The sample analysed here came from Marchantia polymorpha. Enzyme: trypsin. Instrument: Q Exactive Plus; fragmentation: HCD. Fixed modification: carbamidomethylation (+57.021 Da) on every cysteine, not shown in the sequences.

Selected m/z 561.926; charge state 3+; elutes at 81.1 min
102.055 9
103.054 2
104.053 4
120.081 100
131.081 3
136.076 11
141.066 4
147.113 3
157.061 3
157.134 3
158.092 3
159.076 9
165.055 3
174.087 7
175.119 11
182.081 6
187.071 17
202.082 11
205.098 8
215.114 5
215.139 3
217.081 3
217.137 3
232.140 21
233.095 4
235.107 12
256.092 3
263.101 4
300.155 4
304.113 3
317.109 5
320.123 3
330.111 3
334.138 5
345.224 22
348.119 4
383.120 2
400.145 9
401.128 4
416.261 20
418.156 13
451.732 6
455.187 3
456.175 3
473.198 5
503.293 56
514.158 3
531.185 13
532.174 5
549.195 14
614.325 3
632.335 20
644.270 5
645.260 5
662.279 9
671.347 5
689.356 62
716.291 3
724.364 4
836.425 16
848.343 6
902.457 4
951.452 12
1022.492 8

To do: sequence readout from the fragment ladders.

The 3+ precursor ion, m/z 561.926, has neutral mass 1682.756 Da.

y ladder, read from the C-terminal end, beginning with water plus a proton (19.018):
y1 175.119: +156.101 = R
y2 232.140: +57.021 = G
y3 345.224: +113.084 = L/I
y4 416.261: +71.037 = A
y5 503.293: +87.032 = S
y6 632.335: +129.042 = E
y7 689.356: +57.021 = G
y8 836.425: +147.069 = F
y9 951.452: +115.027 = D
y10 1022.492: +71.040 = A
Remainder from the last y ion to MH+: 661.27 = a gap, not read here

From a start of one proton (1.007), the b ions read from the N-terminal end:
b2 202.082: +201.075 = a gap, perhaps N + S
b3 317.109: +115.027 = D
b4 418.156: +101.047 = T
b5 549.195: +131.039 = M
b6 662.279: +113.084 = L/I
b? 848.343: +186.064 = a gap, perhaps W, or A + D, or E + G

Together the steps give (201.075 Da)DTMLADFGESALGR, with each open stretch written as its mass. I and L are not distinguished.

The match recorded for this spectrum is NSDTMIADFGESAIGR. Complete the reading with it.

201.075 Da is NS, whose residues add up to 201.075.
Whole peptide: calculated 1682.757 Da, measured 1682.756.

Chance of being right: 99%
What each peak is:
Imm-E: 102.055
Imm-M: 104.053
Imm-F: 120.081
internal SA-CO: 131.081
internal SA-H2O: 141.066
y1-NH3: 158.092
internal SA: 159.076
a2: 174.087
y1: 175.119
internal AD: 187.071
b2: 202.082
internal FG: 205.098
y2-NH3: 215.114
internal DT: 217.081
y2: 232.140
internal TM: 233.095
internal DF-CO: 235.107
internal DF: 263.101
internal IAD: 300.155
internal SDT: 304.113
b3: 317.109
internal DFG: 320.123
internal DTM-H2O: 330.111
internal ADF: 334.138
y3: 345.224
internal DTM: 348.119
b4-H2O: 400.145
b4-NH3: 401.128
y4: 416.261
b4: 418.156
y5: 503.293
b5-H2O: 531.185
b5-NH3: 532.174
b5: 549.195
y6-H2O: 614.325
y6: 632.335
b6-H2O: 644.270
b6-NH3: 645.260
b6: 662.279
y7-H2O: 671.347
y7: 689.356
b7-NH3: 716.291
y8: 836.425
b8: 848.343
y9: 951.452
y10: 1022.492